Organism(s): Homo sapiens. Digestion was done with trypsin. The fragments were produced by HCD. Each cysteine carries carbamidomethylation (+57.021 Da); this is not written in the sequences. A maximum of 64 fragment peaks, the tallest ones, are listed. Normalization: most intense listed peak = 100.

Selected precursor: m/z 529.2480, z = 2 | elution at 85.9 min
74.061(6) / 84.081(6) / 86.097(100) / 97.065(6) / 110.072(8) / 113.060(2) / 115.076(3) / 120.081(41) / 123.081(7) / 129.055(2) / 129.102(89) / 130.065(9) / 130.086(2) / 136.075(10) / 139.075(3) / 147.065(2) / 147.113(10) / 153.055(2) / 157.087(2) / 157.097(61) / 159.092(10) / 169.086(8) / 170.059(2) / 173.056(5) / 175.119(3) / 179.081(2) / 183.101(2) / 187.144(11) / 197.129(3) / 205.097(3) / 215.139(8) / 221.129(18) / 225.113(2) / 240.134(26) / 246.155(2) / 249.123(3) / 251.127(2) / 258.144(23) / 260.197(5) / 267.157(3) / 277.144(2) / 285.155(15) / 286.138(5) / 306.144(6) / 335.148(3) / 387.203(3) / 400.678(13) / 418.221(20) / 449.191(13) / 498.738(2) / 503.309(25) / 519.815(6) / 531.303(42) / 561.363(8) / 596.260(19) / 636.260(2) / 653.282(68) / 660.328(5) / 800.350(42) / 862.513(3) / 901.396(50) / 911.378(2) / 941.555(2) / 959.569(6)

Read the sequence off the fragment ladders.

The neutral mass calculated from the precursor m/z 529.2480 and charge 2+ is 1056.481 Da.

y series read C-terminus first; origin at water plus a proton (19.018):
y1 175.119: +156.101 = R
y2 335.148: +160.029 = C(+57.02)
y3 449.191: +114.043 = N
y4 596.260: +147.069 = F
y5 653.282: +57.022 = G
y6 800.350: +147.068 = F
y7 901.396: +101.046 = T
Subtracting the last y ion from MH+: 156.09 = a gap consistent with R, or G + V

b series, read from the N-terminus, beginning at a proton (1.007):
b? 157.097: +156.090 = a gap consistent with R, or G + V
b? 258.144: +101.047 = T

From these steps alone: {156.090}TFGFNCR.

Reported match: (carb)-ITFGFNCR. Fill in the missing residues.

The gap of 156.090 is (carb)-I, calculated 156.090.
Calculated mass 1056.481 Da; observed 1056.481 Da.

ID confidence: 99%
Marked peaks: 86.097 [immonium L/I], 129.102 [a1], 653.282 [y5], 157.097 [b1], 901.396 [y7], 800.350 [y6], 120.081 [immonium F], 240.134 [b2-H2O], 258.144 [b2], 596.260 [y4], 221.129 [internal-TF-CO], 400.678 [y6²⁺], 449.191 [y3], 74.061 [immonium T], 306.144 [internal-TFG], 175.119 [y1], 335.148 [y2], 249.123 [internal-TF], 387.203 [b3-H2O], 205.097 [internal-FG], 636.260 [y5-NH3]